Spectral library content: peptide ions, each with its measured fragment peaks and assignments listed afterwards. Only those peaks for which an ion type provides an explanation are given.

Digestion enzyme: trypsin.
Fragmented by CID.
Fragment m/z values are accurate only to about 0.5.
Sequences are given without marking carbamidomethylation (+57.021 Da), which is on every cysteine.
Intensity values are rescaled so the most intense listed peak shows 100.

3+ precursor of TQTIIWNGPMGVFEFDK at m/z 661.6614
409.0	10	y3
426.0	12	b4-H2O
444.1	13	b4
457.6	22	b8++
535.3	55	y9++
538.0	11	y4
539.1	21	b5-H2O
540.1	10	b5-H2O 13C
557.1	43	b5
558.1	15	b5 13C
563.6	22	y10++
600.1	10	b11++
620.5	16	y11++
649.8	100	b12++
685.0	44	y5
686.0	13	y5 13C
713.8	65	y12++
743.3	8	b6
784.2	13	y6
841.1	25	y7
842.1	9	y7 13C
877.2	11	y15++
914.1	8	b8
Est. probability: 99%